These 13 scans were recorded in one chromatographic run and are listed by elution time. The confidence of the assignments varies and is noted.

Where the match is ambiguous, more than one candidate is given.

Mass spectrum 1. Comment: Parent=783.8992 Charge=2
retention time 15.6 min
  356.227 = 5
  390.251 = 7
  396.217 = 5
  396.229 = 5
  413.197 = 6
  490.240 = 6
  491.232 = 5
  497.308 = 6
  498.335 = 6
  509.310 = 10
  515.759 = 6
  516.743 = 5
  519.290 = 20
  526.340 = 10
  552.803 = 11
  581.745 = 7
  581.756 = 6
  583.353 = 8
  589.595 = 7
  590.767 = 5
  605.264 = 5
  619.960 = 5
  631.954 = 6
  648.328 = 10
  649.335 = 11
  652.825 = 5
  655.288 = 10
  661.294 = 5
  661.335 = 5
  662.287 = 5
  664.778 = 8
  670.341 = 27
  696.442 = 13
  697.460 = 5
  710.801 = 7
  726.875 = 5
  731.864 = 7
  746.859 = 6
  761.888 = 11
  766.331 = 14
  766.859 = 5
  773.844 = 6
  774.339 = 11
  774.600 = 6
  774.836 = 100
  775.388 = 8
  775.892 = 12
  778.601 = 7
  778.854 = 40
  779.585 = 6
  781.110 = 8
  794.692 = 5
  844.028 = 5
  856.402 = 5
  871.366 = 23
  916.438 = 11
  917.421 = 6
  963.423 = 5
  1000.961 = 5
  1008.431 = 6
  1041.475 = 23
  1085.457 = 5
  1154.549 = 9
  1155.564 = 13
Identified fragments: [(356.23, "int(K[+57.0215]LG)"), (396.23, "b_3-NH3"), (490.24, "y_4"), (509.31, "b_4-NH3"), (526.34, "b_4"), (583.35, "b_5"), (605.26, "y_5"), (661.34, "y_11-H2O++"), (670.34, "y_11++"), (696.44, "b_6"), (726.88, "y_12++"), (775.39, "precursor-NH3++"), (775.89, "precursor-NH3++ iso1"), (871.37, "y_7"), (1041.48, "y_9"), (1154.55, "y_10")]
Match: NLK[+57.0215]LGIHEDSNNR
Confidence: moderate, 75%

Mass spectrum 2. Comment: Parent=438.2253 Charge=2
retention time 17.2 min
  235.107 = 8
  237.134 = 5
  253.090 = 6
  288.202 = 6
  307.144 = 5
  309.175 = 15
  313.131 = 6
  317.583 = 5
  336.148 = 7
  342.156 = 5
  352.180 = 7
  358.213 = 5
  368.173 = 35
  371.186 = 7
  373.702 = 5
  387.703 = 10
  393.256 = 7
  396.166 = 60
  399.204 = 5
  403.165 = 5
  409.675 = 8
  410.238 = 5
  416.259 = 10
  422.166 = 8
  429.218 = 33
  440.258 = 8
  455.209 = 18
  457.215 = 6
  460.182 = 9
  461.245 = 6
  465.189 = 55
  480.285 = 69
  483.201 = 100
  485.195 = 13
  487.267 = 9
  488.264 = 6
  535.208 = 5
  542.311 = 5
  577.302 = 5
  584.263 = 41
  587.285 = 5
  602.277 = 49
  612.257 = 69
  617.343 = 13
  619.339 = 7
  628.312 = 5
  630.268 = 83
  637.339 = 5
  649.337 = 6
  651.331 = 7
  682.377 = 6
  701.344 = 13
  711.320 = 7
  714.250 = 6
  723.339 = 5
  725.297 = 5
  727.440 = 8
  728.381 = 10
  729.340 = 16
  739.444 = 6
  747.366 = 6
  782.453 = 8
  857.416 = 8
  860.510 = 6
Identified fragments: [(235.11, "int(SF)"), (309.18, "y_5++"), (368.17, "a_3"), (373.70, "y_6-H2O++"), (393.26, "y_3"), (396.17, "b_3"), (429.22, "precursor-H2O++"), (455.21, "a_4"), (465.19, "b_4-H2O"), (480.29, "y_4"), (483.20, "b_4"), (602.28, "a_5"), (612.26, "b_5-H2O"), (617.34, "y_5"), (630.27, "b_5"), (701.34, "a_6"), (711.32, "b_6-H2O"), (729.34, "b_6")]
Match: [-18.0106]-EFHSFVK
Confidence: low, 50%

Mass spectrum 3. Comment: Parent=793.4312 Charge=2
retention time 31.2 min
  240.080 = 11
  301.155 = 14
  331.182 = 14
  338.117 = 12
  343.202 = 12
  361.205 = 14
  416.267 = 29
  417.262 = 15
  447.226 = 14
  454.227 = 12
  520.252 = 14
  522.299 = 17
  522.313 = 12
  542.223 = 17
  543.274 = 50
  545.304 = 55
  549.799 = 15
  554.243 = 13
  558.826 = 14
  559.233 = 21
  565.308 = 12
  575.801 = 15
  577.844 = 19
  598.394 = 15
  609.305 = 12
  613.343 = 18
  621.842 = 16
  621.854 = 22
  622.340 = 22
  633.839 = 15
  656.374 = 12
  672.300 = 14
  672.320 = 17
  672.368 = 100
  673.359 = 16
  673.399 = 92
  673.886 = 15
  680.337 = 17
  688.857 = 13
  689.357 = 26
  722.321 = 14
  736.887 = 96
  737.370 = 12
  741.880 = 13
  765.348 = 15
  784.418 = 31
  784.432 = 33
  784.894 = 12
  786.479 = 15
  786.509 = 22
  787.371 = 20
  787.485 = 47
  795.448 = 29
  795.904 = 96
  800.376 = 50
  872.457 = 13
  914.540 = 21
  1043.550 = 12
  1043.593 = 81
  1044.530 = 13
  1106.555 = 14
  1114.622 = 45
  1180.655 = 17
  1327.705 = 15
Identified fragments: no ion series assigned
Match: unidentified

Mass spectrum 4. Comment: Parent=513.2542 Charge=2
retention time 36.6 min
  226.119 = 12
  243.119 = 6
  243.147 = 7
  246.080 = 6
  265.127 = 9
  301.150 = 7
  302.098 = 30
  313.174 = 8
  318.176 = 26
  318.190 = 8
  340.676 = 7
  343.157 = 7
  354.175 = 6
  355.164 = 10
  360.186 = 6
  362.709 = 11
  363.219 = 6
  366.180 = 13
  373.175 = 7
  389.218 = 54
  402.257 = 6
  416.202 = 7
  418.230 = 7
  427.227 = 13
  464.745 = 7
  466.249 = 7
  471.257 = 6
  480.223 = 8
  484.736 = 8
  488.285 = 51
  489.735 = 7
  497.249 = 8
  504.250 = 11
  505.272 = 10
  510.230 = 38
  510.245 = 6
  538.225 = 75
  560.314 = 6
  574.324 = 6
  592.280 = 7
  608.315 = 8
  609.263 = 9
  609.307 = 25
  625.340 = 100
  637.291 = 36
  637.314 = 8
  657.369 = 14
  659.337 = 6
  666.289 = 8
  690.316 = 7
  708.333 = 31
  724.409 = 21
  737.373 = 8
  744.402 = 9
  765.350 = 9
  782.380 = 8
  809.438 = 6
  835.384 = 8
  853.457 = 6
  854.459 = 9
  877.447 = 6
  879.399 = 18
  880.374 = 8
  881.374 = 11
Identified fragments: [(243.15, "y_2-H2O"), (301.15, "y_3-NH3"), (302.10, "b_3"), (313.17, "y_6++"), (318.18, "y_3"), (362.71, "y_7++"), (389.22, "y_4"), (418.23, "y_8-H2O++"), (427.23, "y_8++"), (471.26, "y_5-NH3"), (484.74, "y_9++"), (488.29, "y_5"), (504.25, "precursor-H2O++"), (510.23, "a_5"), (538.23, "b_5"), (608.32, "y_6-NH3"), (625.34, "y_6"), (637.29, "b_6"), (690.32, "b_7-H2O"), (708.33, "b_7"), (724.41, "y_7"), (765.35, "b_8"), (853.46, "y_8"), (879.40, "b_9")]
Match: GDEVHVAGNK
Confidence: very high, 99%
Chemical formula: C42H68N14O16; Mass error: +0.1 ppm; Share of listed intensity explained: 64%

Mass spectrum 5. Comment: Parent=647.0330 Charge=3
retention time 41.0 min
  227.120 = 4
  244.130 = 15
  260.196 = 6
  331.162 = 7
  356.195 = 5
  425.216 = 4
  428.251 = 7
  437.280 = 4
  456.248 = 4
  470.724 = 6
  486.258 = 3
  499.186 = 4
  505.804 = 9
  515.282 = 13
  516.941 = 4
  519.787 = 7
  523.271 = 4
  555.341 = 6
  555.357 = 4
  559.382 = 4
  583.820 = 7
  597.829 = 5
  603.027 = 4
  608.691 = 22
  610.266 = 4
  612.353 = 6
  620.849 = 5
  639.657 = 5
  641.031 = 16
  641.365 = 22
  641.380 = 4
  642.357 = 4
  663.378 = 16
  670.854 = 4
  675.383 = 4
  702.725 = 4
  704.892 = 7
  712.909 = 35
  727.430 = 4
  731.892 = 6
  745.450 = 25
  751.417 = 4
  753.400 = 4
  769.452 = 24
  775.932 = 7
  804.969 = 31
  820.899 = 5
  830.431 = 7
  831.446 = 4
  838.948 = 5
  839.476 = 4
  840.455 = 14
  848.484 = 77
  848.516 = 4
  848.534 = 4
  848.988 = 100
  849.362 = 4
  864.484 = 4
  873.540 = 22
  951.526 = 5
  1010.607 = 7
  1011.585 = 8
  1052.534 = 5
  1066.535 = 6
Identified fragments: no ion series assigned
Match: not identified

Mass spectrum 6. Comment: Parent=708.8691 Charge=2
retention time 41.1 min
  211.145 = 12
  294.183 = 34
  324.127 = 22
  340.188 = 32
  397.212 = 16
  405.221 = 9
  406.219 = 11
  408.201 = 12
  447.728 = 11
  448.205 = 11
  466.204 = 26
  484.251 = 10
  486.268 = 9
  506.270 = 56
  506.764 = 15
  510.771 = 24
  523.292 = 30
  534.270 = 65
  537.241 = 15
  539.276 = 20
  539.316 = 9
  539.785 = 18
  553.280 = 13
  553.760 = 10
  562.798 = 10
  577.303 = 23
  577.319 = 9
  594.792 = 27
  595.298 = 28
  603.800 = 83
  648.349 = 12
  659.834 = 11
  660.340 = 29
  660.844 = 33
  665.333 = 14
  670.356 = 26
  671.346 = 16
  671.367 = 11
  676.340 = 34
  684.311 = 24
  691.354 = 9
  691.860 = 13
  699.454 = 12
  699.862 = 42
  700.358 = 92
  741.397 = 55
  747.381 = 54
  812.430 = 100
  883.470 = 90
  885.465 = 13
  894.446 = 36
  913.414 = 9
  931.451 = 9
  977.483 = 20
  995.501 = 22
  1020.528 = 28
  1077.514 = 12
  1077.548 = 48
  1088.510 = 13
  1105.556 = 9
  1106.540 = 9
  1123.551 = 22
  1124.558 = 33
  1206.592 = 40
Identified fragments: [(211.15, "b_2"), (294.18, "y_2"), (340.19, "b_3"), (397.21, "b_4"), (405.22, "y_3-NH3"), (447.73, "b_9++"), (506.27, "y_4-NH3"), (510.77, "y_9++"), (523.29, "y_4"), (534.27, "b_5"), (539.28, "y_10++"), (553.28, "b_11-H2O++"), (553.76, "b_11-NH3++"), (594.79, "y_11-H2O++"), (595.30, "y_11-H2O++ iso1"), (603.80, "y_11++"), (648.35, "a_7"), (660.34, "y_12++"), (660.84, "y_12++ iso1"), (670.36, "y_5"), (676.34, "b_7"), (699.86, "precursor-H2O++"), (700.36, "precursor-NH3++"), (741.40, "y_6"), (747.38, "b_8"), (812.43, "y_7"), (883.47, "y_8"), (894.45, "b_9"), (977.48, "b_10-H2O"), (995.50, "b_10"), (1020.53, "y_9"), (1077.55, "y_10"), (1105.56, "b_11-H2O"), (1106.54, "b_11-NH3"), (1123.55, "b_11"), (1206.59, "y_11")]
Match: PIEGHAAAFTQFK
Confidence: very high, 99%
Chemical formula: C66H97N17O18; Mass error: +2.7 ppm; Share of listed intensity explained: 76%

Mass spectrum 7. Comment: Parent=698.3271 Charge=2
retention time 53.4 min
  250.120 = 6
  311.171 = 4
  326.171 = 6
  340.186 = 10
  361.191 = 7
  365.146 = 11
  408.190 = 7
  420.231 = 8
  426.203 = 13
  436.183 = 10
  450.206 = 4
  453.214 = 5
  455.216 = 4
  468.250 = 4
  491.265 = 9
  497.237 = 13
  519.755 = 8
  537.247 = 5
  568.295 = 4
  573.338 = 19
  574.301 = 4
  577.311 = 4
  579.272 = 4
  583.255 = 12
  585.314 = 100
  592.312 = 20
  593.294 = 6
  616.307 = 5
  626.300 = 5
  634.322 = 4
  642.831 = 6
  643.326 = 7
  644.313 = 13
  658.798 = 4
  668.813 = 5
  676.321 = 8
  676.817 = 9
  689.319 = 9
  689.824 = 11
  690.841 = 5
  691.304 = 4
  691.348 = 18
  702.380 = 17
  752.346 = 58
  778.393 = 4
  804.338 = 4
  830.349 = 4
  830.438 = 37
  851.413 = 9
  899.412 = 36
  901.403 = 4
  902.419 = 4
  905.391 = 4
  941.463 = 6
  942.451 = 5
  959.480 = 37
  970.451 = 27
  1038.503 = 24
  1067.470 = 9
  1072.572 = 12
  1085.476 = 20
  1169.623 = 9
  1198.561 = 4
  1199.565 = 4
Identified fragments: [(311.17, "b_4"), (408.19, "b_5-H2O"), (420.23, "y_3"), (426.20, "b_5"), (450.21, "y_7++"), (491.27, "y_4"), (497.24, "b_6"), (574.30, "y_5-H2O"), (592.31, "y_5"), (616.31, "a_7"), (626.30, "b_7-H2O"), (644.31, "b_7"), (689.32, "precursor-H2O++"), (689.82, "precursor-H2O++ iso1"), (752.35, "y_6"), (804.34, "b_8"), (899.41, "y_7"), (905.39, "b_9"), (970.45, "y_8"), (1067.47, "y_9-H2O"), (1085.48, "y_9"), (1198.56, "y_10"), (1199.57, "y_10 iso1")]
Match: GT[-18.0106]GLDAFC[+57.0215]TAC[+57.0215]LK
Confidence: high, 85%
Chemical formula: C59H94N16O19S2; Mass error: +5.3 ppm; Share of listed intensity explained: 39%

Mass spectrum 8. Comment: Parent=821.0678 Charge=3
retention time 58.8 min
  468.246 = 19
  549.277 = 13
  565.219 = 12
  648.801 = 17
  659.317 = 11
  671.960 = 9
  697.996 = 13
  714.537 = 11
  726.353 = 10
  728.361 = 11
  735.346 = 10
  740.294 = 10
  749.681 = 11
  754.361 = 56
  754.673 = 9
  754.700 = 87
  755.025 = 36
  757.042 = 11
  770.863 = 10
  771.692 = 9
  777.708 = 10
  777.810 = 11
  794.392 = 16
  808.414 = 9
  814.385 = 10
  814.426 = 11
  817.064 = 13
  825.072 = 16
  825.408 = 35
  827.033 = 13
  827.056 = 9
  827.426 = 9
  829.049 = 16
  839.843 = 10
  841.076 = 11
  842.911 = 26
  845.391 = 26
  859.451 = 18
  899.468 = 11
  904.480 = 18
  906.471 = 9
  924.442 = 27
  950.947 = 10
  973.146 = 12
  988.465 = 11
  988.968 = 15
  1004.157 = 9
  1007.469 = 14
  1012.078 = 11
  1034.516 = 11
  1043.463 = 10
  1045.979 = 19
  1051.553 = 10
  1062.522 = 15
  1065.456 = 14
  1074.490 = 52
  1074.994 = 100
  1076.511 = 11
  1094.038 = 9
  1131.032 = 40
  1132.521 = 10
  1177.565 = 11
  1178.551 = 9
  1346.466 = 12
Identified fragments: [(468.25, "b_5-H2O"), (754.36, "y_20+++"), (754.70, "y_20+++ iso1"), (842.91, "y_15++"), (904.48, "y_8"), (924.44, "y_16++"), (988.47, "y_17++"), (988.97, "y_17++ iso1"), (1007.47, "b_9"), (1045.98, "y_18++"), (1074.49, "y_19++"), (1074.99, "y_19++ iso1"), (1131.03, "y_20++")]
Match: SLIGDQYTEDAQHVNGC[+57.0215]VVSIR
Confidence: high, 90%
Chemical formula: C103H165N31O37S; Mass error: +4.6 ppm; Share of listed intensity explained: 43%

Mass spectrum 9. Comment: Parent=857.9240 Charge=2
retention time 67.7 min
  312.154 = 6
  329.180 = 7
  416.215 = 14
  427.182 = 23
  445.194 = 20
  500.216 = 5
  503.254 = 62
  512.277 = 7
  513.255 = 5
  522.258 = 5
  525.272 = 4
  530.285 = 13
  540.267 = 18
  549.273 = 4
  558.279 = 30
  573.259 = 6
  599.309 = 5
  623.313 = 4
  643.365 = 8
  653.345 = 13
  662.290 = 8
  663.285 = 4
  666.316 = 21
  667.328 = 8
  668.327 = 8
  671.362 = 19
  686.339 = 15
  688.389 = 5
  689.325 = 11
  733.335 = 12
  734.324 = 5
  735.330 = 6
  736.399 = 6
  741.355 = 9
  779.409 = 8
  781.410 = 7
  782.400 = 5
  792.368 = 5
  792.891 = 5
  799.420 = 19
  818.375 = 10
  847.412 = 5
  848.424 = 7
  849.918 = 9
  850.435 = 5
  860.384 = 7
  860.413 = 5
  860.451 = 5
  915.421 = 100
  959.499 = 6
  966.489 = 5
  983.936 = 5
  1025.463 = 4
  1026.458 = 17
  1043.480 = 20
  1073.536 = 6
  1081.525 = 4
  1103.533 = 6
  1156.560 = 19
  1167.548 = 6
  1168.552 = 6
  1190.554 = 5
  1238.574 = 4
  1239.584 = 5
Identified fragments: [(312.15, "b_3-NH3"), (329.18, "b_3"), (503.25, "y_5"), (666.32, "y_6"), (1238.57, "y_11"), (1239.58, "y_11 iso1")]
Match: IQSFASDWIYPSGSR via the M+1 peak
Confidence: high, 90%
Chemical formula: C78H112N20O24; Share of listed intensity explained: 15%

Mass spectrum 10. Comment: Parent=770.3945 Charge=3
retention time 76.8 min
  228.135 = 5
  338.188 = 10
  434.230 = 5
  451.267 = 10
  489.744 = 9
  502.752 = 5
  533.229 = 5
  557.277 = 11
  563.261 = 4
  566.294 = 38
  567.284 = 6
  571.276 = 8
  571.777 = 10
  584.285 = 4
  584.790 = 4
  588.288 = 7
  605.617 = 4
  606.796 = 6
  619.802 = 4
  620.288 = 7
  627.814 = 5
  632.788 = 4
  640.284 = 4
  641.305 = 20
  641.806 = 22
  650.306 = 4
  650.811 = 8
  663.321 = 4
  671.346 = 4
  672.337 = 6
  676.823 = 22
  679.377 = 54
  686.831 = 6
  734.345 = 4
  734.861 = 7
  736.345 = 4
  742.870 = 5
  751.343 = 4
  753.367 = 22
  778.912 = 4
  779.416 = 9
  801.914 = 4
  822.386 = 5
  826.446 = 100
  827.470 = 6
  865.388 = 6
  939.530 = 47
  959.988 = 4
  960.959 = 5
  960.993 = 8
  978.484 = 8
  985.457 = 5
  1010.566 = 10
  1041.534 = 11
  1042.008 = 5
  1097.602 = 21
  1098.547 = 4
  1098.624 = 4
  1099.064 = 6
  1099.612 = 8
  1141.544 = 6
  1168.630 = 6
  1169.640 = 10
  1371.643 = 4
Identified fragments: no ion series assigned
Match: unidentified

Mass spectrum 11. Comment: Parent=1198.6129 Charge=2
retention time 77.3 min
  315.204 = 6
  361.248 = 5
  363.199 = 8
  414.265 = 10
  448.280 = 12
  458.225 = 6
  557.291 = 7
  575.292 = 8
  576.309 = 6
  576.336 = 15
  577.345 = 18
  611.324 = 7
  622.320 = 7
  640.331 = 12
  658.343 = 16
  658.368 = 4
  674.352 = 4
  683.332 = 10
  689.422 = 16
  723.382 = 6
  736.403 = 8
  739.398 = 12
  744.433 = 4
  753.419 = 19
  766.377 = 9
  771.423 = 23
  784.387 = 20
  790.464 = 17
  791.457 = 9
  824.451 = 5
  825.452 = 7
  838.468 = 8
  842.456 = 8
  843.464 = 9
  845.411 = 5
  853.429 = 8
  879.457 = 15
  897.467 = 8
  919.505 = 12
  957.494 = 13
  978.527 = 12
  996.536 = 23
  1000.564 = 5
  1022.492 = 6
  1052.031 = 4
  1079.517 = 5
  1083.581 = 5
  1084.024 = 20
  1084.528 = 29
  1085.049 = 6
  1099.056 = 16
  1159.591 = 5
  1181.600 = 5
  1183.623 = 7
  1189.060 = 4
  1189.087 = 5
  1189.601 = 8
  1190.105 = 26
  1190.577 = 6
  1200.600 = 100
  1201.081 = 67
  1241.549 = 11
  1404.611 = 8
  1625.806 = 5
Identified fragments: [(361.25, "y_3"), (448.28, "y_4"), (557.29, "b_6"), (576.34, "y_5"), (640.33, "b_7-H2O"), (658.34, "b_7"), (689.42, "y_6"), (753.42, "b_8-H2O"), (771.42, "b_8"), (790.46, "y_7"), (824.45, "b_9-H2O"), (842.46, "b_9"), (919.51, "y_8"), (957.49, "b_10"), (1183.62, "y_10"), (1189.60, "precursor-H2O++"), (1190.11, "precursor-NH3++"), (1625.81, "y_14")]
Match: SIGIADTIADQQTYETIQSTIK
Confidence: very high, 99%
Chemical formula: C103H170N26O39; Mass error: -0.3 ppm; Share of listed intensity explained: 28%

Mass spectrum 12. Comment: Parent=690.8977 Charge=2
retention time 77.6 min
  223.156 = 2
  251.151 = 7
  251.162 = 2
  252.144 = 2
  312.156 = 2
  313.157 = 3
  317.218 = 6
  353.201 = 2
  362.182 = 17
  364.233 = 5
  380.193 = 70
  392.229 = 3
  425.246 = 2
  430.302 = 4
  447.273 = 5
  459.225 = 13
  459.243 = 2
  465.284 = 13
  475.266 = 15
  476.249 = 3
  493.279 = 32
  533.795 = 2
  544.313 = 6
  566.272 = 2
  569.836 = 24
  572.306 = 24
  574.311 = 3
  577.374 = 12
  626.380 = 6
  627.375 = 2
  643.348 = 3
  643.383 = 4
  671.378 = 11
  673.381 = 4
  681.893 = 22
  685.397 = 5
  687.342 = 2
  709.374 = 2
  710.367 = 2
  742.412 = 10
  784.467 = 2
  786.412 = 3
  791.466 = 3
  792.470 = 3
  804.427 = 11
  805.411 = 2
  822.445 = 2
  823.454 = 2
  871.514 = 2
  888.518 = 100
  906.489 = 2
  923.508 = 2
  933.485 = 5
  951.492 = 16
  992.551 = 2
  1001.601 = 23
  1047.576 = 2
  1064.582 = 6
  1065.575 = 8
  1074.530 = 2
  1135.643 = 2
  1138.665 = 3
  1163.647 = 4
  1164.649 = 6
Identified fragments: [(223.16, "int(IH-CO)"), (251.15, "int(IH)"), (312.16, "int(PVD)"), (317.22, "y_3"), (362.18, "b_3-H2O"), (364.23, "int(IHL)"), (380.19, "b_3"), (430.30, "y_4"), (447.27, "int(HLPV)"), (459.23, "int(PVDF)"), (465.28, "a_4"), (475.27, "b_4-H2O"), (476.25, "b_8++"), (493.28, "b_4"), (569.84, "y_10++"), (572.31, "int(PVDFI)"), (577.37, "y_5"), (626.38, "y_11++"), (671.38, "b_6-H2O"), (681.89, "precursor-H2O++"), (786.41, "b_7-H2O"), (791.47, "y_7"), (804.43, "b_7"), (888.52, "y_8"), (933.49, "b_8-H2O"), (951.49, "b_8"), (1001.60, "y_9"), (1064.58, "b_9"), (1138.67, "y_10"), (1163.65, "b_10")]
Match: EIHLPVDFIVAK
Confidence: very high, 99%
Chemical formula: C66H105N15O17; Mass error: -0.3 ppm; Share of listed intensity explained: 82%

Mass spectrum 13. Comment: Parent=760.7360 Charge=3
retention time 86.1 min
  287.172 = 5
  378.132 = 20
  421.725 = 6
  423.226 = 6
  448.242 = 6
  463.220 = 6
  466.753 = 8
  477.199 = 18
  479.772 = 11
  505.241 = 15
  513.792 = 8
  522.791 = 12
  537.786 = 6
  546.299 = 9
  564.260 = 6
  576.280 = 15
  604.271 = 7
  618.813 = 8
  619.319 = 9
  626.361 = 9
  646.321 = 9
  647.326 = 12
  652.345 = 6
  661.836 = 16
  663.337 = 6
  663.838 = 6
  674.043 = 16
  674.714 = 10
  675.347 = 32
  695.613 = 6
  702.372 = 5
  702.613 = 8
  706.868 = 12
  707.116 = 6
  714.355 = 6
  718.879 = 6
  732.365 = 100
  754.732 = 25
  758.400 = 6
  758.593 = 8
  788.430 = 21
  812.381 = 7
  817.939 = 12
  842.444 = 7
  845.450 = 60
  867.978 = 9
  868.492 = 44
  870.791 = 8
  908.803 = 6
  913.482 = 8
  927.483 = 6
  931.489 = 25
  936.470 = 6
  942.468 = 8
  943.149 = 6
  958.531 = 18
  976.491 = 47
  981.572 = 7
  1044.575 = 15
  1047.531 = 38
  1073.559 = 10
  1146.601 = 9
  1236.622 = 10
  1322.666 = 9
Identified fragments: [(287.17, "int(TK[+57.0215])"), (421.73, "b_7-H2O++"), (423.23, "y_7++"), (463.22, "int(AIYD)"), (479.77, "y_8++"), (513.79, "b_9-H2O++"), (522.79, "b_9++"), (546.30, "y_4"), (618.81, "y_10++"), (619.32, "y_10++ iso1"), (646.32, "b_5"), (661.84, "b_11++"), (674.04, "y_17+++"), (675.35, "y_5"), (702.37, "y_12-NH3++"), (714.36, "y_6-H2O"), (732.37, "y_6"), (754.73, "precursor-H2O+++"), (817.94, "y_14++"), (842.44, "b_7-H2O"), (845.45, "y_7"), (913.48, "b_8-H2O"), (931.49, "b_8"), (958.53, "y_8"), (1044.58, "b_9"), (1073.56, "y_9"), (1236.62, "y_10"), (1322.67, "b_11")]
Match: EMTK[+57.0215]VITAIYDLLGEENRK
Confidence: moderate, 65%

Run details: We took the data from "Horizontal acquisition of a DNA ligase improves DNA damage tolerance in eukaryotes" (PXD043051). Sample species: Adineta vaga. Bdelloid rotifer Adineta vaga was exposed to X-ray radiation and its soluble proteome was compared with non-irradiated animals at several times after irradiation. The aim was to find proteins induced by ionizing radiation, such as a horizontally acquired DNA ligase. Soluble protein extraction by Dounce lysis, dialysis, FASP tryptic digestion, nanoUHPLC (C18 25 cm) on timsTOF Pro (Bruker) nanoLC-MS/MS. The sample: material: whole animal soluble protein extract. The digest was prepared with trypsin. The mass spectrometer was timsTOF Pro.